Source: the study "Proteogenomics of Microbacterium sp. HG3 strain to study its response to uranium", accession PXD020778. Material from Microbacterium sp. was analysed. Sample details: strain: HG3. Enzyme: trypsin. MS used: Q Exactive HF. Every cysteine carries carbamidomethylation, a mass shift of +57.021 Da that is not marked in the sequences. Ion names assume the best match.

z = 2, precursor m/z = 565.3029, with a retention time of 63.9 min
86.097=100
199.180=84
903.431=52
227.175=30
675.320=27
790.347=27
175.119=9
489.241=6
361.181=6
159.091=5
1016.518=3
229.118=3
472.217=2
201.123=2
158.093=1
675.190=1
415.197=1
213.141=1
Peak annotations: immonium L/I = 86.097 | a2 = 199.180 | y7 = 903.431 | b2 = 227.175 | y5 = 675.320 | y6 = 790.347 | y1 = 175.119 | y4 = 489.241 | y3 = 361.181 | immonium W = 159.091 | y8 = 1016.518 | int. ID = 229.118 | y4-NH3 = 472.217 | int. ID-CO = 201.123 | y1-NH3 = 158.093 | int. IDW = 415.197
Possible identities: {"LIIDWQGER": 0.99}
Mods: none; Molecular formula: C51H80N14O15; Error: -1.3 ppm; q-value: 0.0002; Protein match: Phosphoribosylformylglycinamidine synthase subunit PurL (purL, A0AAJ5VBL7); Precursor neutral mass: 1128.591 Da